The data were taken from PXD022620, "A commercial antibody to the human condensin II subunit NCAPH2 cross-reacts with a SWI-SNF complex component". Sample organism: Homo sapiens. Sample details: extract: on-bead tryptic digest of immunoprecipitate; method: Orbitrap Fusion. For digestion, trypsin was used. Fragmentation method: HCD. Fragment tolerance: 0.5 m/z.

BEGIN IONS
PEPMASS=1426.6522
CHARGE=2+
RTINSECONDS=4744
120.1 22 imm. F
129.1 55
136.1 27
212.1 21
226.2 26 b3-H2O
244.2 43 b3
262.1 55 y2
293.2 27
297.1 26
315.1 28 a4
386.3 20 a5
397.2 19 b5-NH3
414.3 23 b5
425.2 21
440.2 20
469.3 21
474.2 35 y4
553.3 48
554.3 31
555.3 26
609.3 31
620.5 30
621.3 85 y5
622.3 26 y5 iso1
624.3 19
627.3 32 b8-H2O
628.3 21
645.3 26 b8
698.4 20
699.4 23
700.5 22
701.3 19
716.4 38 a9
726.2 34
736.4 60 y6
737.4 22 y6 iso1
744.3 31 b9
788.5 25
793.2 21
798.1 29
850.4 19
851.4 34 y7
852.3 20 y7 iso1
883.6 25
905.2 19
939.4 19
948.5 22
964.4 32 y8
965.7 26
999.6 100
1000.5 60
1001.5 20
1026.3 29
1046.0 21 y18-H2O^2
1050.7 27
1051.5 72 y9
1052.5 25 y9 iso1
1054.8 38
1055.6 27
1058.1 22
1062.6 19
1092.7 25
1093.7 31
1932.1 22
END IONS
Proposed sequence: AN[+0.9840]GVASSGVPQEAENEFLSLDDFPDSR (prob. 85%)
Mods: deamidation on N2 | Mass error: +4.0 ppm | Intensity explained: 40% | Backbone bonds with an ion: 11 of 26 | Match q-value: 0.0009 | Source protein: Condensin-2 complex subunit H2 (NCAPH2, Q6IBW4) | Position in protein: 102-128